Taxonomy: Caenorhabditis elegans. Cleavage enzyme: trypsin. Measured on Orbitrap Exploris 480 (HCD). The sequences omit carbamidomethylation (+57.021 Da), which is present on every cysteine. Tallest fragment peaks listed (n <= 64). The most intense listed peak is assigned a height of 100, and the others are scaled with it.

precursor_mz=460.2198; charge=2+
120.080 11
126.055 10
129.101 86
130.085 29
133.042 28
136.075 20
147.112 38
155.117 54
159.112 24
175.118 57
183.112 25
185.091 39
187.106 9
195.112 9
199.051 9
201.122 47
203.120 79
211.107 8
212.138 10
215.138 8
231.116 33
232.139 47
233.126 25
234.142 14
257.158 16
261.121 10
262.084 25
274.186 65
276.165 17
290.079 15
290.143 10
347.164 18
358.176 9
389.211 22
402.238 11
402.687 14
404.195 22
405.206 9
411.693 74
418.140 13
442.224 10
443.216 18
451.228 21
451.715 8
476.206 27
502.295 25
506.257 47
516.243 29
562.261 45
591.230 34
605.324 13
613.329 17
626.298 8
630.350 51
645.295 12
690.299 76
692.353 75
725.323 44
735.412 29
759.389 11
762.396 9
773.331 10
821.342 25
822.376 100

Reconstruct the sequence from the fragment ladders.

Neutral mass 918.425 Da (precursor m/z 460.2198, 2+).

Beginning at water plus a proton (19.018), read the y ions from the C-terminus:
y1 175.118: +156.100 = R
y2 290.143: +115.025 = D
y3 389.211: +99.068 = V
y4 502.295: +113.084 = L/I
y5 630.350: +128.055 = Q
y6 759.389: +129.039 = E
MH+ - last y ion: 160.04 = C(+57.02)

b ions, from the N-terminus, starting at a proton (1.007):
b2 290.079: +289.072 = possibly C(+57.02) + E (order not shown)
b3 418.140: +128.061 = Q

The sequence assigned to this spectrum is CEQIVDR, and its computed mass is 918.423 Da. Note that the steps do not separate L from I.

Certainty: confident, 99%
Identified fragments: {"133.042": "a1", "175.118": "y1", "262.084": "a2", "290.079": "b2", "290.143": "y2", "389.211": "y3", "418.140": "b3", "502.295": "y4", "613.329": "y5-NH3", "630.350": "y5", "759.389": "y6"}